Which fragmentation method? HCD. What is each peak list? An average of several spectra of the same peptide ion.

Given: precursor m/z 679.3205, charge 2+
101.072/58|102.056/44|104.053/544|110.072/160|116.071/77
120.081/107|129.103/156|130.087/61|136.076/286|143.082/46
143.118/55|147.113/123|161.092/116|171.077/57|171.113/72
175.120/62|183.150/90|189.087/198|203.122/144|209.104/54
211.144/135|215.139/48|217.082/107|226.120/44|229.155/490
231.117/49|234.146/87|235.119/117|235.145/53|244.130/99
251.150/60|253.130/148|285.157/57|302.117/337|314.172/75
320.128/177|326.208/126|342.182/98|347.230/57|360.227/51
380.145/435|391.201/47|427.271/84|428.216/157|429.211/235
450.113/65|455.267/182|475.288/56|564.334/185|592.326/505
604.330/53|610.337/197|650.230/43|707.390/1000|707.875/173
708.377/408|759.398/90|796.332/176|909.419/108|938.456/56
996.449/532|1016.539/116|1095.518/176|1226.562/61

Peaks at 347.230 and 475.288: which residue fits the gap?
The residue mass of glutamine (Q) is 128.059, which matches the gap of 128.058.

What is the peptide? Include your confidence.
TSMVSLC[Dioxidation]EQLSK (almost certain)

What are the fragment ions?
101.072 → Imm-Q
102.056 → Imm-E
104.053 → Imm-M
129.103 → y1-H2O
130.087 → y1-NH3
147.113 → y1
161.092 → a2
171.077 → b2-H2O
189.087 → b2
234.146 → y2
302.117 → b3-H2O
320.128 → b3
347.230 → y3
475.288 → y4
604.330 → y5